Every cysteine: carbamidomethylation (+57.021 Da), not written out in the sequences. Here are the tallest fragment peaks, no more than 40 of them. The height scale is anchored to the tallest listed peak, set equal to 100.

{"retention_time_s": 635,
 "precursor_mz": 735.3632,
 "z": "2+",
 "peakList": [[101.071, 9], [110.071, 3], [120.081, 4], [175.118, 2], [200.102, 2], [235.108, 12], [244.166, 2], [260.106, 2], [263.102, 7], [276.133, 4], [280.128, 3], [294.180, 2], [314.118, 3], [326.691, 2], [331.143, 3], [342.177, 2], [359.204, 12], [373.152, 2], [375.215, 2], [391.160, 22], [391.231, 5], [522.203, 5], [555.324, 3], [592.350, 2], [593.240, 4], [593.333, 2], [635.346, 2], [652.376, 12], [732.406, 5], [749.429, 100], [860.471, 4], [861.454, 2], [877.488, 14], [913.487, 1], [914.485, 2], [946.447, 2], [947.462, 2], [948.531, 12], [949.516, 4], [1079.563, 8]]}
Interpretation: DFQMAQPPPVPSR
Confidence: very high
Formula: C65H100N18O19S; Precursor error: -1.0 ppm; Matched intensity: 89%; Backbone bonds with an ion: 9 of 12; Order not shown by the fragments: D1-F2, P9-V10, P11-S12
Peaks accounted for: 749.429 y7 | 391.160 b3 | 877.488 y8 | 235.108 a2 | 652.376 y6 | 359.204 y3 | 948.531 y9 | 101.071 immonium Q | 1079.563 y10 | 263.102 b2 | 391.231 PPPV internal | 732.406 y7-NH3 | 522.203 b4 | 593.240 b5 | 120.081 immonium F | 276.133 FQ internal | 331.143 QMA internal | 555.324 y5 | 175.118 y1 | 635.346 y6-NH3 | 200.102 AQ internal | 294.180 PPV internal | 342.177 y3-NH3 | 260.106 QM internal | 373.152 b3-H2O | 326.691 y6++ | 375.215 y7++

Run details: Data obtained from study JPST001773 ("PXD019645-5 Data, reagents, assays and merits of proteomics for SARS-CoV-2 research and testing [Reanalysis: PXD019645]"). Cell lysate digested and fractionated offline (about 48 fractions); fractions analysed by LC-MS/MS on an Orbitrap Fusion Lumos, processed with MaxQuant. Cleavage enzyme: trypsin. MS/MS acquired on Orbitrap Fusion Lumos.